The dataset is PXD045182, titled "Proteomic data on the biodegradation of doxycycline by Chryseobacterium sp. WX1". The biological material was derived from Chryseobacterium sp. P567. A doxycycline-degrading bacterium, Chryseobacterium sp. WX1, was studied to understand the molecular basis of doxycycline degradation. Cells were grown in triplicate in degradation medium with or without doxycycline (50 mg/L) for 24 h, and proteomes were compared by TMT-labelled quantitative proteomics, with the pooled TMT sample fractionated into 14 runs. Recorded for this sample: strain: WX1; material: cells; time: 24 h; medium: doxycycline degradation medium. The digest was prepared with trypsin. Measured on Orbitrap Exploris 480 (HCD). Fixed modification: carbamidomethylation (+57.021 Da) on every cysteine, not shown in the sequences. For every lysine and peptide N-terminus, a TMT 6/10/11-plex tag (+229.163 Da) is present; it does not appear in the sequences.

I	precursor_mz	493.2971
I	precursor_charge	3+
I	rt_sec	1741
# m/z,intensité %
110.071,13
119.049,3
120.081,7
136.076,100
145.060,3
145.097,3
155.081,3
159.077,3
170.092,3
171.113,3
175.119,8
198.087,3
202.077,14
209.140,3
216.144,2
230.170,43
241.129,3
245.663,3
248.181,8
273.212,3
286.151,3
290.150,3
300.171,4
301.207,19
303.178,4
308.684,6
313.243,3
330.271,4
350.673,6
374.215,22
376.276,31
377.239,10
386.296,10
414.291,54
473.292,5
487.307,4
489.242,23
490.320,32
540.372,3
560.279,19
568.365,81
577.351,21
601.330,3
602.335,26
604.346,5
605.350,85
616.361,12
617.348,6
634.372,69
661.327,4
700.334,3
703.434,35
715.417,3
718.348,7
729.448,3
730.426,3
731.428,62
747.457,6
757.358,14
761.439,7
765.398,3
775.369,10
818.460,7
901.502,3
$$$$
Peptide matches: {"AIPGYLGSNK": "99%"}
Theoretical neutral mass: 1476.8706 Da; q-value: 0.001; Peptide ends: one end was not made by the enzyme
Explained peaks: 136.076 (imm Y); 145.060 (internal GS); 155.081 (internal PG); 171.113 (internal LG); 230.170 (intact tag); 245.663 (y2(2+)); 273.212 (a1); 301.207 (b1); 308.684 (y4-H2O(2+)); 376.276 (y1); 386.296 (a2); 414.291 (b2); 473.292 (y2-NH3); 490.320 (y2); 540.372 (a4); 568.365 (b4); 577.351 (y3); 616.361 (y4-H2O); 617.348 (y4-NH3); 634.372 (y4); 703.434 (a5); 729.448 (y5-H2O); 730.426 (y5-NH3); 731.428 (b5); 747.457 (y5)